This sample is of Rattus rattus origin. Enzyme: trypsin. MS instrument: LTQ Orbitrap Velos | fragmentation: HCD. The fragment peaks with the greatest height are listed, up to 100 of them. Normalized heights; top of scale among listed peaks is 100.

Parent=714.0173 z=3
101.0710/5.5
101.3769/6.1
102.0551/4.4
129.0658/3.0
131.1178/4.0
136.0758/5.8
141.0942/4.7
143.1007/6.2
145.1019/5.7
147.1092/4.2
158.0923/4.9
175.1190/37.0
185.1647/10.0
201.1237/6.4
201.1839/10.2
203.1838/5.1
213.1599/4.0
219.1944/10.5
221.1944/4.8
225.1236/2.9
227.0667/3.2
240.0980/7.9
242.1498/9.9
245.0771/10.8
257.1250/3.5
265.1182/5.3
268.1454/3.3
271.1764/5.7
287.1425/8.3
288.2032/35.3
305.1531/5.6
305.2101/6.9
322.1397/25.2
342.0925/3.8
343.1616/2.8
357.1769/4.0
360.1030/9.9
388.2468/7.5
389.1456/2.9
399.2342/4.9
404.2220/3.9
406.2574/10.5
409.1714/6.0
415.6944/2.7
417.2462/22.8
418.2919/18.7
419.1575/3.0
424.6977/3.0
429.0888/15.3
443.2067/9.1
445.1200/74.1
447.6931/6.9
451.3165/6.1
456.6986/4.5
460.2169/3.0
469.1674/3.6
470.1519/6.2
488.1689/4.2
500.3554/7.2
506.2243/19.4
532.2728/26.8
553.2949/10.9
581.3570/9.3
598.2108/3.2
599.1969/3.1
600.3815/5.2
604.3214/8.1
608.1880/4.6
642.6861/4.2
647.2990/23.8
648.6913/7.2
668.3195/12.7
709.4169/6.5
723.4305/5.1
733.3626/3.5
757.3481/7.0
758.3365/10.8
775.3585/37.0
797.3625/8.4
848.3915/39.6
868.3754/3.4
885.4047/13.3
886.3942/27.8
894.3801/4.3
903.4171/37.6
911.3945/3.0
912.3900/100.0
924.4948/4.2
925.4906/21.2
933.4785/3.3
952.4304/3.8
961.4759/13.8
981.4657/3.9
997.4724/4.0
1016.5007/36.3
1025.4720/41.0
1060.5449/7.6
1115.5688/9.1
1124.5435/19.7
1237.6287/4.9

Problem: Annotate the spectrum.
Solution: 101.0710: imm(Q); 102.0551: imm(E); 158.0923: y_1-NH3; 175.1190: y_1; 185.1647: int IV-CO; 213.1599: int IV; 227.0667: int DE-H2O; 242.1498: int IQ; 245.0771: int DE; 257.1250: int QQ; 271.1764: y_2-NH3; 288.2032: y_2; 305.2101: tag ion; 342.0925: int DED-H2O; 360.1030: int DED; 399.2342: y_3-H2O; 406.2574: b_1; 417.2462: y_3; 443.2067: y_7-H2O++; 488.1689: int QDDE; 532.2728: y_4; 553.2949: b_2; 604.3214: b_3-CH4SO; 647.2990: y_5; 668.3195: b_3; 733.3626: b_4-CH4SO; 757.3481: y_6-H2O; 758.3365: y_6-NH3; 775.3585: y_6; 797.3625: b_4; 848.3915: b_5-CH4SO; 885.4047: y_7-H2O; 886.3942: y_7-NH3; 894.3801: b_5-H2O; 903.4171: y_7; 912.3900: b_5; 961.4759: b_6-CH4SO; 997.4724: a_6; 1016.5007: y_8; 1025.4720: b_6; 1060.5449: b_7-CH4SO; 1115.5688: y_9; 1124.5435: b_7; 1237.6287: b_8

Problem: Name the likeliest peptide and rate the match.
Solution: (itraq8)-TM(ox)DEDIVIQQDDEIR
Reliability: very high